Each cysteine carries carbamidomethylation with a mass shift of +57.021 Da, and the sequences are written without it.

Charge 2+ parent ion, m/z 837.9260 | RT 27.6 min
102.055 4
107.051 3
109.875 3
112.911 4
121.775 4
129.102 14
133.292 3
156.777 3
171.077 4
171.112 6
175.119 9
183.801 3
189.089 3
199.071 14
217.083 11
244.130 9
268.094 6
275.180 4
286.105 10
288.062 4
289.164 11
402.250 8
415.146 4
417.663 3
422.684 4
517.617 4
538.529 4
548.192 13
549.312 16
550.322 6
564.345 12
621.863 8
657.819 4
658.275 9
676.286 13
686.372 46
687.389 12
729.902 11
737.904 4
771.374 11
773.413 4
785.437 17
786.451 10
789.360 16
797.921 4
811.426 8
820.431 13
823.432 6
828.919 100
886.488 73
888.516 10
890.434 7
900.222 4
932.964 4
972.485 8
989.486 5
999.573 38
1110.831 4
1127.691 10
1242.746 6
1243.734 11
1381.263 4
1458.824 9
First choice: [+42.0106]-SSSEDKITVHFINR - 0.99
Monoisotopic mass: 1673.8373 Da; Precursor error: +0.1 ppm; Share of listed intensity explained: 69%; Species: Homo sapiens; Residues whose order the peaks leave open: S3-E4
Explained peaks:
828.919,prec-H2O^2+
886.488,y7
686.372,y5
999.573,y8
785.437,y6
549.312,y4
789.360,b7
199.071,b2-H2O
548.192,b5
676.286,b6
564.345,y9^2+
289.164,y2
729.902,y12^2+
217.083,b2
286.105,b3-H2O
1127.691,y9
244.130,int. DK
658.275,b6-H2O
175.119,y1
402.250,y3
621.863,y10^2+
890.434,b8
989.486,b9
102.055,a1
773.413,y13^2+
415.146,b4-H2O
189.089,a2

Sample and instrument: The sample was sourced from Homo sapiens. The sample was digested using trypsin. Precursors were fragmented using HCD.